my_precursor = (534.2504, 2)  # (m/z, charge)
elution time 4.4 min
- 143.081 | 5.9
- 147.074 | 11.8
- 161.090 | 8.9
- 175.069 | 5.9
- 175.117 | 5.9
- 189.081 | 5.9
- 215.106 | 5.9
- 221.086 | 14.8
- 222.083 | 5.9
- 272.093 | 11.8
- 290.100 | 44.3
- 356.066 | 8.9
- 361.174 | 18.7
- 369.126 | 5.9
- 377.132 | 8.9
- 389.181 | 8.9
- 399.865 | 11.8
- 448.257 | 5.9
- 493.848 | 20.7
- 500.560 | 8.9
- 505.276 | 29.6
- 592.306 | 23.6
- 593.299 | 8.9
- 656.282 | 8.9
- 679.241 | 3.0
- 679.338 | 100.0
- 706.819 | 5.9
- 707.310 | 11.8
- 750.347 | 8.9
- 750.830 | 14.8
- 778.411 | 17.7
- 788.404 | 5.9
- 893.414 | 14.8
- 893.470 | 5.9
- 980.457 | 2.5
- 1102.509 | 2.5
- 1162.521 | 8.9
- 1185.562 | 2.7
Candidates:
- SSDVSSGSVSR (0.99)
Formula: C40H70N14O20
Error: -2.7 ppm
Share of listed intensity explained: 49%
Cleavages seen: 8 of 10
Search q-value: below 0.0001
Observed mass: 1066.486 Da
Residues whose order the peaks leave open: S8-S10
Peak labels: 175.117 is y1, 448.257 is y4, 505.276 is y5, 592.306 is y6, 679.338 is y7, 778.411 is y8, 980.457 is y10, 175.069 is b2, 290.100 is b3, 147.074 is a2

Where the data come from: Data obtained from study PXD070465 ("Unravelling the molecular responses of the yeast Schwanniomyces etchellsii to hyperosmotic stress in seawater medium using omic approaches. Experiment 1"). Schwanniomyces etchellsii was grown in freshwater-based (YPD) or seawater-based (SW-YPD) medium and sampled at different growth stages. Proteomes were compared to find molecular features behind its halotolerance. The peptides result from digestion with trypsin. MS used: TripleTOF 6600+.